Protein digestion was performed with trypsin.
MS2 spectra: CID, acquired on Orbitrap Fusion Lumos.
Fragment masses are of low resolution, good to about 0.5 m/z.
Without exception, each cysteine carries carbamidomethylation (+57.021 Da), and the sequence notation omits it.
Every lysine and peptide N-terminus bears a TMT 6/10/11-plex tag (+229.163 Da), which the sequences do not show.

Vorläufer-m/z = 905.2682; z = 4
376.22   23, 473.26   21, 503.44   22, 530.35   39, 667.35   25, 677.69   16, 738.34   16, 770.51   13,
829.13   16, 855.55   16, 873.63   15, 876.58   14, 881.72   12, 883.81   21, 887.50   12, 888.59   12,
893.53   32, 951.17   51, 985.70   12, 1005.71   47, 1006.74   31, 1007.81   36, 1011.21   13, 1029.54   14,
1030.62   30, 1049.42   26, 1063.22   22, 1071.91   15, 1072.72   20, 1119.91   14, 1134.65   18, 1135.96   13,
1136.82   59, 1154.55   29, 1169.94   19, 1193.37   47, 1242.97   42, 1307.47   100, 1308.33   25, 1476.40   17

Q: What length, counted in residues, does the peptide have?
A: A total of 28 residues.

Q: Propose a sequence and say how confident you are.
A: SIGGIIILKDTSEDIEELVEPVAAHGPK - 99%

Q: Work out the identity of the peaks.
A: 376.22 is y1, 473.26 is y2, 530.35 is y3, 667.35 is y4, 738.34 is y5, 1005.71 is y8, 503.44 is y8++, 1134.65 is y9, 770.51 is b6, 883.81 is b7, 677.69 is b9++, 829.13 is b12++, 893.53 is b13++, 951.17 is b14++, 1007.81 is b15++, 1136.82 is b17++, 1193.37 is b18++, 1242.97 is b19++, 1307.47 is b20++, 1476.40 is b24++, 1030.62 is b25+++, 1049.42 is b26+++, 1063.22 is b16-H2O++, 855.55 is a7, 1006.74 is y8 M+1

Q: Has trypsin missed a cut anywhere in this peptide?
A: Yes, 1; the enzyme did not cut after K9.

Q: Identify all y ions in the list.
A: y1, y2, y3, y4, y5, y8 and y9.

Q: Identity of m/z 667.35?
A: m/z 667.35 is assigned as y4, that is, the last 4 residues (HGPK), charge 1+.